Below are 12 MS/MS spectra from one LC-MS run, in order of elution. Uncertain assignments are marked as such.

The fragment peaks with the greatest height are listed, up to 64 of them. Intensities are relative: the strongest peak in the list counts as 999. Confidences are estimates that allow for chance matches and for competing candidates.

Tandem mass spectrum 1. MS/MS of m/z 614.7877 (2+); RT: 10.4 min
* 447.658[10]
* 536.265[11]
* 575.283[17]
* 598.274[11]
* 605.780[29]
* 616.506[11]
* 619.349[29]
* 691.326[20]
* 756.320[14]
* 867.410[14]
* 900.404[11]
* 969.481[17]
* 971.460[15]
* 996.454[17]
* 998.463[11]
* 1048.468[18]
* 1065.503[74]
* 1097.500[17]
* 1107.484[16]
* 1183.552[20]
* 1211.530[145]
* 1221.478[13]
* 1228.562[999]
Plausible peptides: no confident match

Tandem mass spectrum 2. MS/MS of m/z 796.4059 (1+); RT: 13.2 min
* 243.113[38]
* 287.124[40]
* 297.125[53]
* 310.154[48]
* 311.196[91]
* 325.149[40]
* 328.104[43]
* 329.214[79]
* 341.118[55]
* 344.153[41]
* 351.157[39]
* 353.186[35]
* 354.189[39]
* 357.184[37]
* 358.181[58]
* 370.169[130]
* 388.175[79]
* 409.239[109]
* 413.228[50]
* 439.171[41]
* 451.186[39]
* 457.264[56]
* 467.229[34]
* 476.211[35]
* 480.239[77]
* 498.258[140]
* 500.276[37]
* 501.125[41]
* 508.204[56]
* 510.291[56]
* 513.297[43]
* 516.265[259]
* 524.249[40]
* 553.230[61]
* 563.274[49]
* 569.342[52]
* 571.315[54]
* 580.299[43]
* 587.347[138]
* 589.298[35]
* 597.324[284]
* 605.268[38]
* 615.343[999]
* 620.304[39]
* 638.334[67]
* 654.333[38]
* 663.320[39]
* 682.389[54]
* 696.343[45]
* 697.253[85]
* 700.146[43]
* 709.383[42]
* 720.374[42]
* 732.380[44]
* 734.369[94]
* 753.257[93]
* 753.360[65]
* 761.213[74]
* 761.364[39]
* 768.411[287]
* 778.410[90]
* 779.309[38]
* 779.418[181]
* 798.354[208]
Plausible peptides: {"SAGATKVY": "90%"}
Ions assigned: {"287.124": "b4", "329.214": "TKV internal", "370.169": "b5-H2O", "388.175": "b5", "409.239": "y3", "498.258": "b6-H2O", "510.291": "y4", "516.265": "b6", "587.347": "a7", "597.324": "b7-H2O", "615.343": "b7", "638.334": "y6", "709.383": "y7", "778.410": "prec-H2O", "779.418": "prec-NH3"}

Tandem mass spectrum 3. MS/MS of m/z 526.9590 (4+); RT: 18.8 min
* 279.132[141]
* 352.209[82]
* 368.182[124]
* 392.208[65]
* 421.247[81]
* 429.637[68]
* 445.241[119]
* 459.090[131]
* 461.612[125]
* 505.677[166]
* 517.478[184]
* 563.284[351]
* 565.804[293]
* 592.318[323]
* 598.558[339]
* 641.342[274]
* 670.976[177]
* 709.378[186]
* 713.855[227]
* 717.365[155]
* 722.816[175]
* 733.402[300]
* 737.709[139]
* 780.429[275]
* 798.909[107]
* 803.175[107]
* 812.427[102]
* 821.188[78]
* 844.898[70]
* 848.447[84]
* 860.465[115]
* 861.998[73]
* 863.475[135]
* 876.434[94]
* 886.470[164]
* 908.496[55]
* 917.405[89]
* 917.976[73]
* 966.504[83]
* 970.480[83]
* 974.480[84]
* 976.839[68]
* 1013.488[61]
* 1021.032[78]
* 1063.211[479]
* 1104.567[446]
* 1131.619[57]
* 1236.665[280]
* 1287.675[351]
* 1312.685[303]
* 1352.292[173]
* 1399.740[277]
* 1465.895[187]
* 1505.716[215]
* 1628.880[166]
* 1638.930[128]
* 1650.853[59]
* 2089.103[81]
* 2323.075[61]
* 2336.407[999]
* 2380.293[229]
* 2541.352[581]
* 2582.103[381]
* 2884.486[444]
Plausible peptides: unknown

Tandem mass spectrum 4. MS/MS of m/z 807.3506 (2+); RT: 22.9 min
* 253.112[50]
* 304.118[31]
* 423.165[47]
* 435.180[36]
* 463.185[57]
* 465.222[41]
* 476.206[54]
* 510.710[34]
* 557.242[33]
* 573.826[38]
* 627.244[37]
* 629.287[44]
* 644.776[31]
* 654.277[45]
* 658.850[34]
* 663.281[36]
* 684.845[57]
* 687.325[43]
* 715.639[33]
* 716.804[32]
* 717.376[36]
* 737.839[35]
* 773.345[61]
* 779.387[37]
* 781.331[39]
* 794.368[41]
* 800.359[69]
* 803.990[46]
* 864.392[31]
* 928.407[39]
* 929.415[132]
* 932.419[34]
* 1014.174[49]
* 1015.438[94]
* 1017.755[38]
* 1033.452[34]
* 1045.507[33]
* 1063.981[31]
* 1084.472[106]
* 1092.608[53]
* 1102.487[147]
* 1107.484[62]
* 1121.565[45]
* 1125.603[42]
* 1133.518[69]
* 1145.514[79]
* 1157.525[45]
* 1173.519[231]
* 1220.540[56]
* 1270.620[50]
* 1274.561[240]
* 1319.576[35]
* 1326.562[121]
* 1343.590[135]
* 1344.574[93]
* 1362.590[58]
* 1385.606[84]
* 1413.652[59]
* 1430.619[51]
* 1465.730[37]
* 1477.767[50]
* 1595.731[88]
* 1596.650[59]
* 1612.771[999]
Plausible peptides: {"(+42.01)-TSYSYRQSSATSSF": "99%"}
Ions assigned: {"253.112": "y2", "463.185": "b4-H2O", "629.287": "b11-NH3^2", "800.359": "b6", "928.407": "b7", "1015.438": "b8", "1084.472": "b9-H2O", "1102.487": "b9", "1133.518": "y10", "1145.514": "a10", "1173.519": "b10", "1220.540": "y11", "1274.561": "b11", "1343.590": "b12-H2O", "1344.574": "b12-NH3", "1430.619": "b13-H2O"}

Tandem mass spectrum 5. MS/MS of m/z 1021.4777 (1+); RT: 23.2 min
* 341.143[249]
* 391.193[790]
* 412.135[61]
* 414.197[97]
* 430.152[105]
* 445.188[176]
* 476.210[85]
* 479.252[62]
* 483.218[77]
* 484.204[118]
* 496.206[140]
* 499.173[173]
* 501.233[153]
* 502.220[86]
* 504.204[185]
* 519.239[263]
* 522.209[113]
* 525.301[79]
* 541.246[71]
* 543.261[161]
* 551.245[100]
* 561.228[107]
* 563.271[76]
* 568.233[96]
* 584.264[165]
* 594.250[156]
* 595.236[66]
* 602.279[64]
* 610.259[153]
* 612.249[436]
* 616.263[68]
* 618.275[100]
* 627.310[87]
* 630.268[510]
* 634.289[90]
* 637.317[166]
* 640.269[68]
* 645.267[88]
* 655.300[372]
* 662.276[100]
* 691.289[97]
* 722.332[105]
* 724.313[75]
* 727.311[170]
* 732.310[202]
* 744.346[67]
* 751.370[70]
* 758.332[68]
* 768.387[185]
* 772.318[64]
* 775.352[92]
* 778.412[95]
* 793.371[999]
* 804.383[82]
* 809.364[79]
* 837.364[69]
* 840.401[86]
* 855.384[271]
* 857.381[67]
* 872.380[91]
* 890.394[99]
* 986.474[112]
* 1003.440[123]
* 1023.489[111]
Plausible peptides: {"IDAENSPYL": "95%"}
Ions assigned: {"430.152": "DAEN internal", "479.252": "y4", "543.261": "b5", "602.279": "a6", "612.249": "b6-H2O", "630.268": "b6", "722.332": "y6", "727.311": "b7", "775.352": "y7-H2O", "793.371": "y7", "872.380": "b8-H2O", "890.394": "b8", "1003.440": "prec-H2O"}
Probable second peptide in the scan: ESIDGQPGAF/1 at m/z 1020.45, with y4 391.193, b4 445.188, b5 502.220, y8 804.383, b9 855.384

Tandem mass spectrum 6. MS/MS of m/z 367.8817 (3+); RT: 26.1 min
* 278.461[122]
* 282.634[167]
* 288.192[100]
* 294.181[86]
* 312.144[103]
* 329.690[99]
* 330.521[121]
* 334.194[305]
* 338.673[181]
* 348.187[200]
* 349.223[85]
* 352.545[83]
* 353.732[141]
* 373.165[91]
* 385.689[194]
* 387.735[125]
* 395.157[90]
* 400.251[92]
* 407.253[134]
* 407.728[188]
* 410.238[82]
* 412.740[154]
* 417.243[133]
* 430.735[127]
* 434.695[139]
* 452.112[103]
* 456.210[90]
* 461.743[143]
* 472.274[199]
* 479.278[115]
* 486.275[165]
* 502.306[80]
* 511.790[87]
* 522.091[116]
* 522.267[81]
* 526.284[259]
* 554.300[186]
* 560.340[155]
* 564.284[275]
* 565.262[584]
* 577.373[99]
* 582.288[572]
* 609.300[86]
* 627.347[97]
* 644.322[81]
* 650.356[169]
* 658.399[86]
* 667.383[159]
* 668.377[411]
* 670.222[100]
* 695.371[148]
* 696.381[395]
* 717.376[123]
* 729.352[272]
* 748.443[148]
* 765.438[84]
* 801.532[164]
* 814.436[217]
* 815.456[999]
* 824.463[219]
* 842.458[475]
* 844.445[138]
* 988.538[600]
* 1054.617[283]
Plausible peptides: none found

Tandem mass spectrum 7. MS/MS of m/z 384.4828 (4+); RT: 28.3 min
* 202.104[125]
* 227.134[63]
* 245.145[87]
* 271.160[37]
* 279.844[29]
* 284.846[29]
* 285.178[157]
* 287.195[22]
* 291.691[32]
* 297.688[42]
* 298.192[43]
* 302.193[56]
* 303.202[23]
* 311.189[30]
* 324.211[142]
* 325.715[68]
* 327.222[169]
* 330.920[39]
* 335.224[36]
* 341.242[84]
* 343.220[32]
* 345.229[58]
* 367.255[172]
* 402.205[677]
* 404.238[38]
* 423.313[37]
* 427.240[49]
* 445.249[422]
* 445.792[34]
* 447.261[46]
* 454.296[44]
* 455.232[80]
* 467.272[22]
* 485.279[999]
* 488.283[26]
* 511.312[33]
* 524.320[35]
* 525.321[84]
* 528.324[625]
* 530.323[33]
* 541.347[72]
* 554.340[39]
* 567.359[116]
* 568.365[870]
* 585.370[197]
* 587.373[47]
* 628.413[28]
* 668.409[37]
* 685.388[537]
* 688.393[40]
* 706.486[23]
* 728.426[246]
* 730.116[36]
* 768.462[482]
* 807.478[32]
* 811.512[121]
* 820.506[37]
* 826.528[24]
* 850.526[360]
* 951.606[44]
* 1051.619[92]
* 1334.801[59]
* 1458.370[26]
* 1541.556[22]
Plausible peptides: unknown

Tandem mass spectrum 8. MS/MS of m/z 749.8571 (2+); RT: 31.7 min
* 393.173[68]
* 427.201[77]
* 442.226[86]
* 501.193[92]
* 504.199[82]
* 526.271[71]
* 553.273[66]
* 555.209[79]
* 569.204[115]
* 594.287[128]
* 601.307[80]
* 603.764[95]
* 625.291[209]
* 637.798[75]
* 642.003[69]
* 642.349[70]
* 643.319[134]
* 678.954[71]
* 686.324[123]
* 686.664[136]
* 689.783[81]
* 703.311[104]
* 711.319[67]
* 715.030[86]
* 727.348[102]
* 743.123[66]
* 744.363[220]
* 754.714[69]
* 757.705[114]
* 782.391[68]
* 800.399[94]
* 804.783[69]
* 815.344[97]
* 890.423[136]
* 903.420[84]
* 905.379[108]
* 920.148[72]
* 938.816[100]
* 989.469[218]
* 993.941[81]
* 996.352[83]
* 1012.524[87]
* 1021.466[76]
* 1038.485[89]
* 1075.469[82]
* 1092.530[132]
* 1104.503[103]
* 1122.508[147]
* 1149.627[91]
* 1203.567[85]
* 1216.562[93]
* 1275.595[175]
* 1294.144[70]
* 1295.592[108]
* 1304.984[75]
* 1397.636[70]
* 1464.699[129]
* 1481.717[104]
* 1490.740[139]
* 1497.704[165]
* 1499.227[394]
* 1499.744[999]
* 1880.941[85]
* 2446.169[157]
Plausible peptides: no confident match

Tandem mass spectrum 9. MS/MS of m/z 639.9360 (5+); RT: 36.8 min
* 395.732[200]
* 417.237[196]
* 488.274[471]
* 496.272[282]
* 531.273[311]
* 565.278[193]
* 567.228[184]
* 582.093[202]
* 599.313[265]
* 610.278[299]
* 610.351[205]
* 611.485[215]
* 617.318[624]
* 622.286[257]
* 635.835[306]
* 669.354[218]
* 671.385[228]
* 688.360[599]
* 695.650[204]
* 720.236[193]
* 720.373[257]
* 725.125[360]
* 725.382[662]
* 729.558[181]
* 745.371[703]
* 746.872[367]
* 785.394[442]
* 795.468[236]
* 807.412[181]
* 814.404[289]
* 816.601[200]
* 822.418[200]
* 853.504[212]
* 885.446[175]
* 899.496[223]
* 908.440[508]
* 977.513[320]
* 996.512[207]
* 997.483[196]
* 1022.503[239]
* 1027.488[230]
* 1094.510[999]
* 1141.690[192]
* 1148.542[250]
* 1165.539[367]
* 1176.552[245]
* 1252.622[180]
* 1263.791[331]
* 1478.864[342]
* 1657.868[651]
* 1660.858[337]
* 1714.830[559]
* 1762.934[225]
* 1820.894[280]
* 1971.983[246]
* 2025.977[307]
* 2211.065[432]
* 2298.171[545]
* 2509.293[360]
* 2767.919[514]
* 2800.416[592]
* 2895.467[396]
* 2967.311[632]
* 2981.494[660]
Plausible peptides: no reliable match

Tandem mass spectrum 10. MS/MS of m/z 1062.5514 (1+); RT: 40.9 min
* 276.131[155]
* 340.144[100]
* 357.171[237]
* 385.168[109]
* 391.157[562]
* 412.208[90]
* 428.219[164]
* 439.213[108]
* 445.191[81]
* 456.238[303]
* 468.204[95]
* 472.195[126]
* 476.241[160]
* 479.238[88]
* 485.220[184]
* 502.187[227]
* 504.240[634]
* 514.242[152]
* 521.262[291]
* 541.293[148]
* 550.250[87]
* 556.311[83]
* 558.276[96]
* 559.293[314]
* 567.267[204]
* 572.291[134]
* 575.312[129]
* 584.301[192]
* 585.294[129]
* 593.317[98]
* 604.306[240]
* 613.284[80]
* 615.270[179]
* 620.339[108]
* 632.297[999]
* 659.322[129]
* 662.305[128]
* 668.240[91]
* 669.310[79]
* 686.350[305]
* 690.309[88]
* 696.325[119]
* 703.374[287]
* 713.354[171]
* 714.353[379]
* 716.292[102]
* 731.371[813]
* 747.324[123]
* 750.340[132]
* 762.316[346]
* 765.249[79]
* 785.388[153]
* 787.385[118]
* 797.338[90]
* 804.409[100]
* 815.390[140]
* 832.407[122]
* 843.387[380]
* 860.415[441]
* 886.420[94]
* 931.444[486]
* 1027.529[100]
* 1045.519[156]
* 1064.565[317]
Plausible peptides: {"FQDLQVEAL": "90%"}
Ions assigned: {"276.131": "b2", "357.171": "QDL internal", "391.157": "b3", "456.238": "DLQV internal", "476.241": "a4", "504.240": "b4", "541.293": "y5-H2O", "604.306": "a5", "615.270": "b5-NH3", "632.297": "b5", "703.374": "a6", "713.354": "b6-H2O", "731.371": "b6", "832.407": "a7", "843.387": "b7-NH3", "860.415": "b7", "931.444": "b8", "1045.519": "prec-NH3"}

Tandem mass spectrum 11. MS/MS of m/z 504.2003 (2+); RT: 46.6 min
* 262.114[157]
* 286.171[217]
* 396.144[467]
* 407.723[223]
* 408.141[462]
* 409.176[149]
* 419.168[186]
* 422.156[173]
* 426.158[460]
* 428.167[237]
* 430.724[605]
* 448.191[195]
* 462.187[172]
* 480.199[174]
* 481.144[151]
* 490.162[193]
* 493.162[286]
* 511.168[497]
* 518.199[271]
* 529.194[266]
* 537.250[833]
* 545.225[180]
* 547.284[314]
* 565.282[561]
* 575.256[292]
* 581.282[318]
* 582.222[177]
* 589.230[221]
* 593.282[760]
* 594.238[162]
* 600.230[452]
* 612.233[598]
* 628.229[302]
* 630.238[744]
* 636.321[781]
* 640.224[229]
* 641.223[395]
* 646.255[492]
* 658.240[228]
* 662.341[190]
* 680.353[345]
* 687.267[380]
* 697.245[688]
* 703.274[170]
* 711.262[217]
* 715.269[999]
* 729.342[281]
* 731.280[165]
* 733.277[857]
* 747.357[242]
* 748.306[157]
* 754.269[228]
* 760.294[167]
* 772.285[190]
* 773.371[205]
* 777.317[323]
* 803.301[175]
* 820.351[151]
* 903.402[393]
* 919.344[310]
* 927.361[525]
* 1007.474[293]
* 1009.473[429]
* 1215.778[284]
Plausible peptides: not identified

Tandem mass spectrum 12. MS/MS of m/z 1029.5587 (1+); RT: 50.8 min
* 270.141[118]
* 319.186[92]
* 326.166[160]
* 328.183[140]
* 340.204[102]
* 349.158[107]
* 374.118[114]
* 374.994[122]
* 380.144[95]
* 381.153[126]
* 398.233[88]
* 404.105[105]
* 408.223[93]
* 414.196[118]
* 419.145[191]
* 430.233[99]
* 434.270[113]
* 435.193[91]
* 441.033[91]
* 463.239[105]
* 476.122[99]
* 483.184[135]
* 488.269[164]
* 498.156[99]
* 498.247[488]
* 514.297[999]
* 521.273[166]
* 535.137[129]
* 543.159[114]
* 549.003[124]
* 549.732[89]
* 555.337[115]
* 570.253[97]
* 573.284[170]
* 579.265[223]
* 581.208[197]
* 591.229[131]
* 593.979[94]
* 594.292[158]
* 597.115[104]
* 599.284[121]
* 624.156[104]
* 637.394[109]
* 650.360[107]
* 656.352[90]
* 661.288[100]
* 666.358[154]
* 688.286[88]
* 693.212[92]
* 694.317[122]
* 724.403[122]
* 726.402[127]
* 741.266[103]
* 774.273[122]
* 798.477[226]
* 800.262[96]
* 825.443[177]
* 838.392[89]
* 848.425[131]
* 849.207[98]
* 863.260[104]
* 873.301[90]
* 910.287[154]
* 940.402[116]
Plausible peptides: {"EVVSTPVLW": "80%", "something else": "20%"}
Ions assigned: {"328.183": "b3", "498.247": "b5-H2O", "514.297": "y4", "825.443": "b8"}

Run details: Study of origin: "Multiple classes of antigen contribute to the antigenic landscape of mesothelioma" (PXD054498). Sampled organism(s): Homo sapiens. Undigested sample; no protease applied. Acquired on Bruker Daltonics timsTOF series.